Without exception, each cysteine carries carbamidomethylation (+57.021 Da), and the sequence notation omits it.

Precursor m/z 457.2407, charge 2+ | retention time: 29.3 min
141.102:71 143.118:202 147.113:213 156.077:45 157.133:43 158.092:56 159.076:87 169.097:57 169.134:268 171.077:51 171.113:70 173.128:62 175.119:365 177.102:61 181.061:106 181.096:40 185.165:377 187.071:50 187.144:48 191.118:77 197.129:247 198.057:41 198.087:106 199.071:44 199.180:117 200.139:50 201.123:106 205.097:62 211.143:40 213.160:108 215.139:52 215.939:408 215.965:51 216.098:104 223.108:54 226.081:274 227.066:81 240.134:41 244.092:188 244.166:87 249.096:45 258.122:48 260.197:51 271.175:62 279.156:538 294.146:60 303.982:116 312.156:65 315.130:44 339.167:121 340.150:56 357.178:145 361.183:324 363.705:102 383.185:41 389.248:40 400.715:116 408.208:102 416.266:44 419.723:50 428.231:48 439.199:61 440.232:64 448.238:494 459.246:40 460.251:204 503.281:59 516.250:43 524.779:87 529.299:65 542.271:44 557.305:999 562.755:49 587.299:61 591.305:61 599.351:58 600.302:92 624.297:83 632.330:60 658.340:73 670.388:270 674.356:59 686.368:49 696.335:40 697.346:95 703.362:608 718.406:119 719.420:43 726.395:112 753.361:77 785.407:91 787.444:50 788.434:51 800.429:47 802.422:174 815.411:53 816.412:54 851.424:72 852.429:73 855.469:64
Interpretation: QDLPVGER
Reliability: 0.99
Modifications: none
Molecular formula: C38H64N12O14
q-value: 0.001
Peak assignments: 557.305 -> y5+ | 279.156 -> y5++ | 448.238 -> precursor-H2O++ | 175.119 -> y1+ | 361.183 -> y3+ | 226.081 -> b2-H2O+ | 670.388 -> y6+ | 460.251 -> y4+ | 244.092 -> b2+ | 357.178 -> b3+ | 339.167 -> b3-H2O+ | 216.098 -> a2+ | 227.066 -> b2-NH3+ | 340.150 -> b3-NH3+ | 158.092 -> y1-NH3+

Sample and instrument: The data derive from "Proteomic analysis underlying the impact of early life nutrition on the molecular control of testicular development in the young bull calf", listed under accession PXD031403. Organism(s): Bos taurus. Testis tissue homogenized, digested with PreOmics iST kit; label-free DDA on Q Exactive HF-X with M-Class UPLC, C18 column, 85 min gradient. Experimental condition: material: testes parenchyma. Peptides were generated by digestion with trypsin. For these spectra the fragmentation method was HCD.